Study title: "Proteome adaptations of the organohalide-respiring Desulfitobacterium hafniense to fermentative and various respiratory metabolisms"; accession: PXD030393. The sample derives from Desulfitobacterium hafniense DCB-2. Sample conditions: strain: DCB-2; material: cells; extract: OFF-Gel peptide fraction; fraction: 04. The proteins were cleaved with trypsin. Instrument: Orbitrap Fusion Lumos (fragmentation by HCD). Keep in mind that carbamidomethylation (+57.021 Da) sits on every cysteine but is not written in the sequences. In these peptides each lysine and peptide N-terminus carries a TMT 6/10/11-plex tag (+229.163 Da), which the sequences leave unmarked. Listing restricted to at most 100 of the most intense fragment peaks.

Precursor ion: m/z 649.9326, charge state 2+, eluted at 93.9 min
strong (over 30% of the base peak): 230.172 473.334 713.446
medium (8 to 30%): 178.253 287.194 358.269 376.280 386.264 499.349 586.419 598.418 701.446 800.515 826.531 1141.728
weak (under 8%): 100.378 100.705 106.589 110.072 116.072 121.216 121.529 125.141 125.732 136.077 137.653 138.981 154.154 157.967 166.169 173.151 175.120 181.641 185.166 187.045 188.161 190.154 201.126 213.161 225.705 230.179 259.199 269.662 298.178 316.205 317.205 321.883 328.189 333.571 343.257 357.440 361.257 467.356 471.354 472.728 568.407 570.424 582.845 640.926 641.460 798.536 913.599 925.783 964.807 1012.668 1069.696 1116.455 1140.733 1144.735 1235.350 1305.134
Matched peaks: 185.166 internal VL-CO; 213.161 internal VL; 230.172 whole tag; 259.199 a1+; 287.194 b1+; 328.189 internal LVD; 358.269 a2+; 376.280 y1+; 386.264 b2+; 471.354 a3+; 473.334 y2+; 499.349 b3+; 568.407 y3-H2O+; 570.424 a4+; 586.419 y3+; 598.418 b4+; 640.926 precursor-H2O++; 701.446 y4+; 713.446 b5+; 798.536 a6+; 800.515 y5+; 826.531 b6+; 913.599 y6+; 1012.668 y7+
Interpretation: GVLVDIPK (confidence 99%)
Theoretical neutral mass: 1297.8375 Da
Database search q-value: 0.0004
Source protein: 4Fe-4S ferredoxin iron-sulfur binding domain protein (Dhaf_4620, B8FXM0)
Stretches of unproven order: none